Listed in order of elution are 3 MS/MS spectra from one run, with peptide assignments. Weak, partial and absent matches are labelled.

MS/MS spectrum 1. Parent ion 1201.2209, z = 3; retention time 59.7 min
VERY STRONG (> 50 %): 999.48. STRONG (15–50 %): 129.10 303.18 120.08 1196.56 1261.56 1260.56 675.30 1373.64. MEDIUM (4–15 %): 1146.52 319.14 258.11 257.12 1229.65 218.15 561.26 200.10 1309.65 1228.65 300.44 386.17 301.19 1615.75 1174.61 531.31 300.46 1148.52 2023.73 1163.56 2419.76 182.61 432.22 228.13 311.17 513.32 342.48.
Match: ADAQQ[Deamidated]NKFNKDQQSAFYEILNM[Oxidation]PNLNEEQR as its M+1 isotope (15%) or ADAQQN[Deamidated]KFNKDQQ[Deamidated]SAFYEILNM[Oxidation]PNLNEEQR (10%) or ADAQQN[Deamidated]KFNKDQ[Deamidated]QSAFYEILNM[Oxidation]PNLNEEQR (10%) or ADAQQNKFN[Deamidated]KDQQ[Deamidated]SAFYEILNM[Oxidation]PNLNEEQR (10%)
Observed mass: 3600.641 Da (M+1 peak)
Ions assigned (top candidate):
999.48 y8
303.18 y2
120.08 imm F
1196.56 y10-CH4SO
1261.56 y10 13C
1260.56 y10
675.30 y5
1373.64 y11
1146.52 y9
258.11 b3
257.12 internal-QQ
561.26 y4
200.10 internal-AQ
1309.65 y11-CH4SO
386.17 b4
1615.75 y13
432.22 y3
228.13 internal-LN

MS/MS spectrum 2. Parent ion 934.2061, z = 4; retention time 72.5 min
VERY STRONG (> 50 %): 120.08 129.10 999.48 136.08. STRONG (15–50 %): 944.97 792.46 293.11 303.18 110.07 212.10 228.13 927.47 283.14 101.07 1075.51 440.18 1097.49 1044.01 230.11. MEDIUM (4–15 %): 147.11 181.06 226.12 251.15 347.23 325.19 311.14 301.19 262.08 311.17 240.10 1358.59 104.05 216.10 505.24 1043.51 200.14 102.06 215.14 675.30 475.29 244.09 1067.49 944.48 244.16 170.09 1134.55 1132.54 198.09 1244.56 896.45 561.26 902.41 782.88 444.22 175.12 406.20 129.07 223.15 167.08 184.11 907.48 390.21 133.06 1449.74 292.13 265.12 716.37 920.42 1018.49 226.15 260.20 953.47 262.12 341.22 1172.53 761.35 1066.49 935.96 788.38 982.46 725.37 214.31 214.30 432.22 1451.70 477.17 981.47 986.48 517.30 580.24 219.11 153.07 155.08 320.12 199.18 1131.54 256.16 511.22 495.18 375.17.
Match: FNKDQQSAFYEILNM[Oxidation]PNLN[Deamidated]EEQRN[Deamidated]GFIQSLK (90%) or FNKDQQSAFYEILNM[Oxidation]PN[Deamidated]LNEEQRN[Deamidated]GFIQSLK (10%)
Positional isomers that this scan does not fully resolve.
Modified residues: oxidation on M15, deamidation on N19 and deamidation on N24
Precursor error: +6.0 ppm
Backbone bonds with an ion: 18 of 30
Taxon: Staphylococcus aureus
Observed mass: 3732.795 Da
Stretches of unproven order: F1-N2, S7-F9, Y10-E11, N17-L18, E20-R23, G25-I27
Ions assigned (top candidate):
120.08 imm F
129.10 y1-H2O
136.08 imm Y
944.97 y16++
792.46 y7
101.07 imm Q
1075.51 y18++
440.18 internal-FYE
1044.01 y18-CH4SO++ 13C
147.11 y1
347.23 y3
325.19 internal-PNL
1358.59 b11
104.05 imm M
505.24 b4
1043.51 y18-CH4SO++
102.06 imm E
475.29 y4
896.45 y15++
902.41 b8-NH3
782.88 y13++
406.20 internal-YEI
907.48 y8
390.21 b3
1449.74 y12
716.37 y12-H2O++
1018.49 y17++
260.20 y2
262.12 b2
341.22 internal-ILN
761.35 b6
1066.49 b9
935.96 y16-H2O++
725.37 y12++
986.48 y17-CH4SO++
320.12 internal-N[Deamidated]GF
511.22 internal-AFYE
375.17 internal-LNM[Oxidation]

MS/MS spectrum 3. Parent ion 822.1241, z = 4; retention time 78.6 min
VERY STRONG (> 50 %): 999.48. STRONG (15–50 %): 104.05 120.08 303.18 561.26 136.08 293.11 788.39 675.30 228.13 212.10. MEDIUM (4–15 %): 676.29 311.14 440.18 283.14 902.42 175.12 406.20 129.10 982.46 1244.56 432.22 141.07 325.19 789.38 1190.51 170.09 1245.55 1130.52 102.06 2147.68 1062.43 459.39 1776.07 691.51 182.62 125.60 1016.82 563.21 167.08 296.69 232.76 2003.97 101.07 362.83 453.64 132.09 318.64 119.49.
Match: ADN[Deamidated]NFNKEQQN[Deamidated]AFYEILNMPNLNEEQR (20%) or ADN[Deamidated]NFNKEQQNAFYEILNMPNLNEEQR as its M+1 isotope (15%) or ADN[Deamidated]NFNKEQQNAFYEILN[Deamidated]MPNLNEEQR (15%) or ADNN[Deamidated]FNKEQQN[Deamidated]AFYEILNMPNLNEEQR (15%)
Observed mass: 3284.467 Da
Ions assigned (top candidate):
999.48 y8
104.05 imm M
120.08 imm F
303.18 y2
561.26 y4
136.08 imm Y
293.11 internal-YE
788.39 y6
675.30 y5
228.13 internal-LN
212.10 internal-PN
311.14 internal-FY
440.18 internal-FYE
283.14 internal-FY-CO
902.42 y7
175.12 y1
406.20 internal-YEI
982.46 y8-NH3
1244.56 y10
432.22 y3
325.19 internal-PNL
1190.51 b10
1130.52 y9
102.06 imm E
563.21 b5
101.07 imm Q

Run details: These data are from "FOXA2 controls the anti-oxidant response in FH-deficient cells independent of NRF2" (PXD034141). The biological material was derived from Mus musculus. The protease used was trypsin. Spectra were acquired by HCD fragmentation; the instrument was Q Exactive HF.